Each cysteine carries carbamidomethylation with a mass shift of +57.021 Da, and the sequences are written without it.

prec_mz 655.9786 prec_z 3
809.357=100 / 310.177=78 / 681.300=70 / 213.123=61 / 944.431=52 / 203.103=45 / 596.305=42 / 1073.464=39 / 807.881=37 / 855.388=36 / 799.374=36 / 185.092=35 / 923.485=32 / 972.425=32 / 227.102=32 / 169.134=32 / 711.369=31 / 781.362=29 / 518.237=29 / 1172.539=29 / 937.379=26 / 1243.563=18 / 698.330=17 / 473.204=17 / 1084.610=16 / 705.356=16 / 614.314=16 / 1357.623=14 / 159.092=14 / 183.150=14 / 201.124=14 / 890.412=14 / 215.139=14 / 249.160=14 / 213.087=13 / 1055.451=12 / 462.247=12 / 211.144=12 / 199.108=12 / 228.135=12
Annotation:
mz,ion
518.237,b4
681.300,b5
705.356,y6-H2O
781.362,a6
799.374,b13-NH3^2+
807.881,b13^2+
809.357,b6
944.431,a7
972.425,b7
1055.451,b8-H2O
1073.464,b8
1172.539,b9
1243.563,b10
1357.623,b11
Candidate sequences:
  (pyro)-QRYSYQYTVANKEYVA (prob. 0.90)
Modifications: cyclisation to pyroglutamate on the N-terminus
Share of listed intensity explained: 44%
Cleavages seen: 9 of 15
Species: Mus musculus
Order not shown by the fragments: Q1-S4, K12-E13, Y14-A16

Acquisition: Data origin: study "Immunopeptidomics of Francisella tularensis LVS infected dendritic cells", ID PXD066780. No protease digestion was performed before the peptides were measured. MS instrument: Q Exactive.